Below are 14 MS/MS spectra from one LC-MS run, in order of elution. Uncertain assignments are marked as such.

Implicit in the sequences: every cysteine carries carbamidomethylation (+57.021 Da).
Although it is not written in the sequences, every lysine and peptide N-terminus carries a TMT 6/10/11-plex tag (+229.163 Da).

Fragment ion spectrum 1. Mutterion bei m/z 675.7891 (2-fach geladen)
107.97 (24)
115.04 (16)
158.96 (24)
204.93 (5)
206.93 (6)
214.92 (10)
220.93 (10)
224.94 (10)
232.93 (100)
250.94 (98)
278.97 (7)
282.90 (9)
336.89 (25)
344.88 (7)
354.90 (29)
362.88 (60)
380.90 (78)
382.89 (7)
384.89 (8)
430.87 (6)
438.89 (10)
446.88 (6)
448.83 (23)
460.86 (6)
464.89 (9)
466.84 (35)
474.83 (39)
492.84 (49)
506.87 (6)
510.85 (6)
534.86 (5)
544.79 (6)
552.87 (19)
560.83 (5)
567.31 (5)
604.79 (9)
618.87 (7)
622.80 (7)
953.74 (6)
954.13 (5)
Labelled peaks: nothing assigned
Ranked matches: not identified
Precursor neutral mass: 1349.564 Da

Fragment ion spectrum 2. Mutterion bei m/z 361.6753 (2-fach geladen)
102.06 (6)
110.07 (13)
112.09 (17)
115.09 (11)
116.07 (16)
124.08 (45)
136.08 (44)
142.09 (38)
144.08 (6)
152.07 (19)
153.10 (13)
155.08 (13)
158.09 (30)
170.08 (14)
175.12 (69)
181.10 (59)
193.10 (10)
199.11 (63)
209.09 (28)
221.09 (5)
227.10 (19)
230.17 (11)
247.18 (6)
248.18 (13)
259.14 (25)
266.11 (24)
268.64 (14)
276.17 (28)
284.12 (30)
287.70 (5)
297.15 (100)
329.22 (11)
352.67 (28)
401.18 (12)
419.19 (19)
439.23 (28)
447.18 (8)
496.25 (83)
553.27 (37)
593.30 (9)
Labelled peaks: nothing assigned
Ranked matches: not identified
Precursor neutral mass: 721.336 Da

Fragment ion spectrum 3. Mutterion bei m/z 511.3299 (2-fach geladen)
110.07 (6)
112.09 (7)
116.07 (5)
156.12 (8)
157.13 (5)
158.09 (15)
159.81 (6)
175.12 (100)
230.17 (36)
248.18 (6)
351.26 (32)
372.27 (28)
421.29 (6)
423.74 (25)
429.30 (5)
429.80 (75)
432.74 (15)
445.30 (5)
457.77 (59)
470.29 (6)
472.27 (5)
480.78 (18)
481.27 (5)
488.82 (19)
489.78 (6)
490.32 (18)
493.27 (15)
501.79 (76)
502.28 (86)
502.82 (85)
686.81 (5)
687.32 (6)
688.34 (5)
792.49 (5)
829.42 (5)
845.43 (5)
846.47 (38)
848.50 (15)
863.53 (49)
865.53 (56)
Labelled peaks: nothing assigned
Ranked matches: no reliable match
Precursor neutral mass: 1020.645 Da

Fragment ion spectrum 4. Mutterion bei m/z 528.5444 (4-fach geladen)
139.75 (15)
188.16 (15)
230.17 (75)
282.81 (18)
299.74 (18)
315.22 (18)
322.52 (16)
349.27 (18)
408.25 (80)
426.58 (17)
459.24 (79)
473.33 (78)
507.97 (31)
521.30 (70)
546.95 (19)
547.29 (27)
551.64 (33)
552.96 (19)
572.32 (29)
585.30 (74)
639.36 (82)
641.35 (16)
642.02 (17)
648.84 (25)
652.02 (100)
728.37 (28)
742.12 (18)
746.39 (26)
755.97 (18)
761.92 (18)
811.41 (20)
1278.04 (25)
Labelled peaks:
y2 +PK 473.33
y3++ +R 315.22
y5++ +GE 408.25
y7++ +PE 521.30
y13+++ 551.64
b2 +ND 459.24
b3 +L 572.32
b5 +SS 746.39
b10++ 648.84
b13+++ +GER 546.95
y9-NH3++ 639.36
y12-NH3++ 761.92
b5-H2O 728.37
b13-NH3++ 811.41
cleaved tag 230.17
b13+++ isotope 547.29
Ranked matches:
1) NDLSSAPRPEGERPK, 95%
Calculated monoisotopic mass: 2110.1537 Da
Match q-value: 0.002
From protein: Lipoyl synthase (lipA, A0A3T1CJ75)
Position in protein: 6-20
Precursor neutral mass: 2110.148 Da
Order taken from the database: N1-D2, A6-R8, P9-E10, G11-E12, P14-K15

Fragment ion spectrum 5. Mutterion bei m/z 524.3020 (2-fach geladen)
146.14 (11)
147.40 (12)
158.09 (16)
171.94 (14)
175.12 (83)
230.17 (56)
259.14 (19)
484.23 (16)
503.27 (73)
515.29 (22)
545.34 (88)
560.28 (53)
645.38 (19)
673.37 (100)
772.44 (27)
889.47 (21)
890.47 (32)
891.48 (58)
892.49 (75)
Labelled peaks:
y1 +R 175.12
y5 545.34
b3 +SAD 503.27
b4 +G 560.28
b5 +I 673.37
b6 +V 772.44
y1-NH3 158.09
y2-NH3 259.14
a5 645.38
p-H2O++ 515.29
cleaved tag 230.17
Ranked matches:
1) SADGIVTR, 90%
Calculated monoisotopic mass: 1046.5923 Da
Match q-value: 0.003
Precursor neutral mass: 1046.589 Da
Order taken from the database: S1-D3

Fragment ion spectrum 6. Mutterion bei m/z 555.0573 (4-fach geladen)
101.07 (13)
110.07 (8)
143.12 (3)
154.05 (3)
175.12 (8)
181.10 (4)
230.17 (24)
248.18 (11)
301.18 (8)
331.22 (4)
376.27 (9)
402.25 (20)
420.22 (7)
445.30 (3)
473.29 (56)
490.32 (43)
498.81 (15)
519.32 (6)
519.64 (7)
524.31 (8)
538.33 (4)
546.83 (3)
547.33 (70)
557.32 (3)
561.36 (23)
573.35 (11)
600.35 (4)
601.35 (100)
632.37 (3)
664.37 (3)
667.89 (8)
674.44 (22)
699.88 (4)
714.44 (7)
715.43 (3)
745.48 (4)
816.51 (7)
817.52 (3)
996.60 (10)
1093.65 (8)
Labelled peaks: nothing assigned
Ranked matches: not identified
Precursor neutral mass: 2216.200 Da

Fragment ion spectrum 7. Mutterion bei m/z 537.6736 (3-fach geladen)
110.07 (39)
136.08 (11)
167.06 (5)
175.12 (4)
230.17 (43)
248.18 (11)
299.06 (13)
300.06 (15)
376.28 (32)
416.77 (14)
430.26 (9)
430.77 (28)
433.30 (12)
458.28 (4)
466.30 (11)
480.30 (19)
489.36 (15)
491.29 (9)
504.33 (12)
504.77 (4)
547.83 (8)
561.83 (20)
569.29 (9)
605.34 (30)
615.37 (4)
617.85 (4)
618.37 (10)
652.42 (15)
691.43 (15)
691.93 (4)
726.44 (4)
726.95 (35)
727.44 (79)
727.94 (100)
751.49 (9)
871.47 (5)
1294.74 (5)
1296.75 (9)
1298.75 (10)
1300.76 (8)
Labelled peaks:
y1 +K 376.28
y2 +L 489.36
y3 +Y 652.42
y4 +V 751.49
b4++ 430.77
b5++ +V 480.30
b6++ +Y 561.83
b7++ +L 618.37
imm. Y 136.08
cleaved tag 230.17
Ranked matches:
1) GKSEVYLK, 75%
2) other, 25%
Precursor neutral mass: 1609.999 Da

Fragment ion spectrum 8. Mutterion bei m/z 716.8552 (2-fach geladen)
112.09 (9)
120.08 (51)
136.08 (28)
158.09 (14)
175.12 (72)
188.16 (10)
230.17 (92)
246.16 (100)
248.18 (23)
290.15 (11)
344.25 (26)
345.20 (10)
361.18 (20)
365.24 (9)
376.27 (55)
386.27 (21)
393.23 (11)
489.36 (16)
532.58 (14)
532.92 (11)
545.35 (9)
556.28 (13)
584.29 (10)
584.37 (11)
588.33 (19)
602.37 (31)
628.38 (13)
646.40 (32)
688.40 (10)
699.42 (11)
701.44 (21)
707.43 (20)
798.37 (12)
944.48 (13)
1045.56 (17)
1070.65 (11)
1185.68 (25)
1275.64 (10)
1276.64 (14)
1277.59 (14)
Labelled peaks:
y1 +R 175.12
y2 +D 290.15
b1 +Y 393.23
y1-NH3 158.09
a1 365.24
imm. R-NH3 112.09
imm. F 120.08
imm. Y 136.08
cleaved tag 230.17
Ranked matches:
1) YFAQQFEDR, 55%
2) other, 45%
Precursor neutral mass: 1431.696 Da

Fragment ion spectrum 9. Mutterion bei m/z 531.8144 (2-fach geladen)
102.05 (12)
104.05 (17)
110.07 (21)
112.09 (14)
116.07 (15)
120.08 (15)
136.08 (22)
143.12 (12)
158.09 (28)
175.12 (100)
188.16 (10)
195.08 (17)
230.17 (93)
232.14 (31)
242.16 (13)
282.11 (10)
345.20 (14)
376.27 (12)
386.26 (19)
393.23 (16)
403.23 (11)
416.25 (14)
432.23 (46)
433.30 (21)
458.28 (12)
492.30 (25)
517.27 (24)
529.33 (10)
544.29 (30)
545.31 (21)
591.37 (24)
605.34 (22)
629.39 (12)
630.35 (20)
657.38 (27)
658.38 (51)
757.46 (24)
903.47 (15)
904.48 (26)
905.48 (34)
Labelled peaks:
y1 +R 175.12
y5 605.34
b2 +LD 458.28
b3 +S 545.31
b5 +IV 757.46
y1-NH3 158.09
imm. M 104.05
imm. R-NH3 112.09
cleaved tag 230.17
Ranked matches:
1) LDSIVMR, 50%
2) other, 50%
Precursor neutral mass: 1061.614 Da

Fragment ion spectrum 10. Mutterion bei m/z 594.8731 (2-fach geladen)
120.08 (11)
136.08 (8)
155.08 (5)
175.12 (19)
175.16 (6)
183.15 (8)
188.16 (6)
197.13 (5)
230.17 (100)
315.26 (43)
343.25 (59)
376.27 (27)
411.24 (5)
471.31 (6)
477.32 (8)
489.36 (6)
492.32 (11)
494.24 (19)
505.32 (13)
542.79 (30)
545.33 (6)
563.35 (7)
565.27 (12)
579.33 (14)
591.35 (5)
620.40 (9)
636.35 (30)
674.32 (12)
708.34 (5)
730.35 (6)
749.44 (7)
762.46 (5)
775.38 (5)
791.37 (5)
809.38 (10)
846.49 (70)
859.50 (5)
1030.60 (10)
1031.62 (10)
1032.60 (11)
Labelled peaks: nothing assigned
Ranked matches: none found
Precursor neutral mass: 1187.732 Da

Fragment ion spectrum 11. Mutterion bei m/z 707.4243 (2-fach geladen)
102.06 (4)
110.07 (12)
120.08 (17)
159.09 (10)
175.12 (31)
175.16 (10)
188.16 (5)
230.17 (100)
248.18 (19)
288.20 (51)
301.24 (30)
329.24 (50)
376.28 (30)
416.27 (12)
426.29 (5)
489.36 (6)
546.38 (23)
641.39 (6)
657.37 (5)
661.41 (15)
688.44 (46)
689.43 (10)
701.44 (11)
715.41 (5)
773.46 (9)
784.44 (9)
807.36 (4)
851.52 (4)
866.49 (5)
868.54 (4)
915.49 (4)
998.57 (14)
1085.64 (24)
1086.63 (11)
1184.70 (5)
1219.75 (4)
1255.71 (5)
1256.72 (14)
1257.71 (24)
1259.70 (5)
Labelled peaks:
y1 +R 175.12
y2 +L 288.20
y7 773.46
y9 +PQ 998.57
b1 +V 329.24
b2 +S 416.27
b4 +PQ 641.39
b7 +PGA 866.49
a1 301.24
imm. F 120.08
cleaved tag 230.17
Ranked matches:
1) VSPQPGAFLLR, 90%
Calculated monoisotopic mass: 1412.8343 Da
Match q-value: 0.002
Precursor neutral mass: 1412.834 Da
Order taken from the database: P3-Q4, P5-A7, F8-L9

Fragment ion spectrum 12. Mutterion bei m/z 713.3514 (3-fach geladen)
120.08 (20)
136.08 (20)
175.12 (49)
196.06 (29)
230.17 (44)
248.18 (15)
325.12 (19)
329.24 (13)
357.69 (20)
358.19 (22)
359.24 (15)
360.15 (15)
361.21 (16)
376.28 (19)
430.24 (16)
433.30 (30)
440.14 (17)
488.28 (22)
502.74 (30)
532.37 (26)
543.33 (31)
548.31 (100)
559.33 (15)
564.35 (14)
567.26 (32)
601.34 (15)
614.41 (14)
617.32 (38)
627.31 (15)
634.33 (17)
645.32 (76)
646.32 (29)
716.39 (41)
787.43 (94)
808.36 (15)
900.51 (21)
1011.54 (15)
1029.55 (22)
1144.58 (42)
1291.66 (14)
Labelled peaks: nothing assigned
Ranked matches: not identified
Precursor neutral mass: 2137.032 Da

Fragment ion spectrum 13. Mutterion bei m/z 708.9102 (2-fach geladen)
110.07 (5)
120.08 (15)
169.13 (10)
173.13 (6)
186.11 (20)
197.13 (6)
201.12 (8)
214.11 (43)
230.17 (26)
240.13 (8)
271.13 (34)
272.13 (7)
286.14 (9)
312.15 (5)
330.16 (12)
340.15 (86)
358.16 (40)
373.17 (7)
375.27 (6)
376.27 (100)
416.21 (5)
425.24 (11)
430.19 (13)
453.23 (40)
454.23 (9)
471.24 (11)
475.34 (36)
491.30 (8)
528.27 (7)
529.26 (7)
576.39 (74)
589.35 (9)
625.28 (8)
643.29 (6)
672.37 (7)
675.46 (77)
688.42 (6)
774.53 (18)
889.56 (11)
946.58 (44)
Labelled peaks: nothing assigned
Ranked matches: no reliable match
Precursor neutral mass: 1415.806 Da

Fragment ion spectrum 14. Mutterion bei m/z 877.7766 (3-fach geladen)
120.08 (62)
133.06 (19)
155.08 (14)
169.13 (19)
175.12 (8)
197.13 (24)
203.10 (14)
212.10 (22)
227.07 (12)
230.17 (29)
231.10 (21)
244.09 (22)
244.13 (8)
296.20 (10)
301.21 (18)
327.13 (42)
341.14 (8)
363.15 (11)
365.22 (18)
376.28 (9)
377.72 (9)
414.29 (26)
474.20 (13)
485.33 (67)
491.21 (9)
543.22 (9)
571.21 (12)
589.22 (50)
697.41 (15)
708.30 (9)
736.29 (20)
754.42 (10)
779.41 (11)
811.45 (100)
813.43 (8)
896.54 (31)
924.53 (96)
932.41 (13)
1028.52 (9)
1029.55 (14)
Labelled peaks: nothing assigned
Ranked matches: not identified
Precursor neutral mass: 2630.308 Da

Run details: The biological source of the sample is Qipengyuania flava. Peptides were generated by digestion with trypsin. Recorded with HCD fragmentation (instrument: Q Exactive Plus).